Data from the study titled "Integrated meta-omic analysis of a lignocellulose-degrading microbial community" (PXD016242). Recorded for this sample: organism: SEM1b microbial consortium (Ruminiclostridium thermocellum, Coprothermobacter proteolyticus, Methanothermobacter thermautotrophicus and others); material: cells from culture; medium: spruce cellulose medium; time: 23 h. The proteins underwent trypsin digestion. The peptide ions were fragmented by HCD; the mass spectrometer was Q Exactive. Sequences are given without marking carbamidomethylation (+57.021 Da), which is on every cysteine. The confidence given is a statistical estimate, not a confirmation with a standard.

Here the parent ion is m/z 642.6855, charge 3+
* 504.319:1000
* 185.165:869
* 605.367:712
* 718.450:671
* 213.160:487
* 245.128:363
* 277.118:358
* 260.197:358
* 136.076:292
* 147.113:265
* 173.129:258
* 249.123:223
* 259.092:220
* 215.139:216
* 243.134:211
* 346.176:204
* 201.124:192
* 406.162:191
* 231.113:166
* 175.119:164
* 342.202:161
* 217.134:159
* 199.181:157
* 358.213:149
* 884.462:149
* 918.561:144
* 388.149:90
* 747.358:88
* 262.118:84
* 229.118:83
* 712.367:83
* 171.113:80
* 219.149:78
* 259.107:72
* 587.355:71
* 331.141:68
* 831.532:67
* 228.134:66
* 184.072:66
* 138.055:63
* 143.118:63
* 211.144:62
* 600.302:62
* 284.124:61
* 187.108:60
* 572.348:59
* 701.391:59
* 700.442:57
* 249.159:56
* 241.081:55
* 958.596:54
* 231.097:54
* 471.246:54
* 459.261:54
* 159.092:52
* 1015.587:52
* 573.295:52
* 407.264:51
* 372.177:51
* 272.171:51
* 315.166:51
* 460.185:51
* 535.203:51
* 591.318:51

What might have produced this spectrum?
VLEEFEFNSLITPFLK, probability 90%

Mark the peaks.
504.32 is y4, 185.17 is a2, 605.37 is y5, 718.45 is y6, 213.16 is b2, 245.13 is int(PF), 277.12 is int(EF), 260.20 is y2, 147.11 is y1, 173.13 is int(SL-CO), 249.12 is int(EF-CO), 259.09 is int(EE), 215.14 is int(IT), 243.13 is int(LE), 346.18 is int(TPF), 201.12 is int(SL), 406.16 is int(EEF), 342.20 is b3, 217.13 is int(PF-CO), 358.21 is int(PFL), 918.56 is y8, 388.15 is int(EEF-H2O), 747.36 is b6, 262.12 is int(FN), 259.11 is int(EF-H2O), 587.36 is y5-H2O, 831.53 is y7, 600.30 is b5-H2O, 700.44 is y6-H2O, 241.08 is int(EE-H2O), 231.10 is int(EE-CO), 471.25 is b4, 459.26 is int(ITPF), 1015.59 is y9-NH3, 407.26 is y3, 372.18 is int(LEE), 315.17 is int(NSL), 535.20 is int(EEFE)

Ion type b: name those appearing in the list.
b2, b3, b4 and b6.

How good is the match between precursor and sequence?
+8.3 ppm, based on a calculated m/z of 642.6801.

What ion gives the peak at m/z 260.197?
The m/z 260.197 peak is y2, meaning the last 2 residues (LK), charge 1+.

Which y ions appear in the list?
y1, y2, y3, y4, y5, y6, y7 and y8.